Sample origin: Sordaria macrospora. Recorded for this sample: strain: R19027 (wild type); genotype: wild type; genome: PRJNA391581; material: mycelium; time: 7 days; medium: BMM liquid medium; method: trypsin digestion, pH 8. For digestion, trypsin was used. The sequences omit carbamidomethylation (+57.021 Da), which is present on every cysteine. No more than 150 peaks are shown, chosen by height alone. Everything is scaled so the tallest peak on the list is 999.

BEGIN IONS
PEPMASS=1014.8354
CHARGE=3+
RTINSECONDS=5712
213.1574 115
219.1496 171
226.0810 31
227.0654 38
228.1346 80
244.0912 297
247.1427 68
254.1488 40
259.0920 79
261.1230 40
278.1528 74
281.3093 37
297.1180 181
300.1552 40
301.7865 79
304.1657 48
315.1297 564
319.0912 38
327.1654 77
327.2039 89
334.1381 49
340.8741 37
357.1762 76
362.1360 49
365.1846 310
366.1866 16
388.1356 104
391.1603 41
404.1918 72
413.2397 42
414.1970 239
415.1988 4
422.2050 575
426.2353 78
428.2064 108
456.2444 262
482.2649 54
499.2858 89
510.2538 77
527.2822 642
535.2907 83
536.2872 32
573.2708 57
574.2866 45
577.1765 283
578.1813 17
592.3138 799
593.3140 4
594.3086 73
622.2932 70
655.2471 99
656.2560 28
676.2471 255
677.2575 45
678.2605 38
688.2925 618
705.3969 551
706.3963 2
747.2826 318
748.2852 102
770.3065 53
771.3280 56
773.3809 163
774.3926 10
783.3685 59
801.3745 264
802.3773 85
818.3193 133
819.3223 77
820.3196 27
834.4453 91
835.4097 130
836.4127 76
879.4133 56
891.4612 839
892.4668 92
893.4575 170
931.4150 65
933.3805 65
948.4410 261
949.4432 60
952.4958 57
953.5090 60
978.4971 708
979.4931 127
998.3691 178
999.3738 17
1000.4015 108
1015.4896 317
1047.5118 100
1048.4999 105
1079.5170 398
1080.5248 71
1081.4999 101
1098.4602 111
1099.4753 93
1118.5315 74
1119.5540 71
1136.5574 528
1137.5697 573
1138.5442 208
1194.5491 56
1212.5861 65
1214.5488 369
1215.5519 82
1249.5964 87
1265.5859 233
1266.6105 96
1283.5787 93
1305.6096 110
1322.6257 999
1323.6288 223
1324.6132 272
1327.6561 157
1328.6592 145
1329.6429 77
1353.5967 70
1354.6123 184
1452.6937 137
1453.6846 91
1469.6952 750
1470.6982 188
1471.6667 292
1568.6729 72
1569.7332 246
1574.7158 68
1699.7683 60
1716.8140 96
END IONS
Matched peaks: 278.1528 y2 | 365.1846 y3 | 422.2050 y4 | 535.2907 y5 | 592.3138 y6 | 705.3969 y7 | 834.4453 y8 | 891.4612 y9 | 978.4971 y10 | 1136.5574 y12 | 1265.5859 y13 | 1322.6257 y14 | 1469.6952 y15 | 213.1574 b2 | 327.2039 b3 | 456.2444 b4 | 527.2822 b5 | 952.4958 b9 | 1327.6561 b12 | 261.1230 y2-NH3 | 404.1918 y4-H2O | 1305.6096 y14-NH3 | 1249.5964 y24-H2O++ | 510.2538 b5-NH3 | 499.2858 a5 | 219.1496 internal-FV-CO | 226.0810 internal-NE-H2O | 228.1346 internal-IN | 244.0912 internal-NE | 247.1427 internal-FV | 297.1180 internal-NEA-H2O | 300.1552 internal-GEL | 304.1657 internal-VFG | 315.1297 internal-NEA | 327.1654 internal-PTQ | 334.1381 internal-FGE | 357.1762 internal-INE | 362.1360 internal-VM[+15.9949]D | 391.1603 internal-FGEG | 413.2397 internal-ELGL | 426.2353 internal-PTQV | 573.2708 internal-PTQVM[+15.9949] | 688.2925 internal-PTQVM[+15.9949]D | 366.1866 y3 M+1 | 593.3140 y6 M+1 | 706.3963 y7 M+1 | 892.4668 y9 M+1 | 979.4931 y10 M+1 | 1137.5697 y12 M+1 | 1323.6288 y14 M+1 | 1328.6592 b12 M+1 | 1470.6982 y15 M+1
Sequences that fit:
#1 VINEAPTQVM[+15.9949]DIFVFGEGTSGELGLGSMK, 0.99
Chemical formula: C133H212N32O45S2; Error: +3.9 ppm; Intensity explained: 59%; Bond coverage: 19 of 28; From protein: RCC1-like domain-containing protein (SMACR_00722, A0A8S9A1E7); Residues: 188-216; Protein's organism: Sordaria macrospora; Order not fixed by the main ion series: V1-I2, P6-V9, M10-I12, F13-V14, G18-T19, M28-K29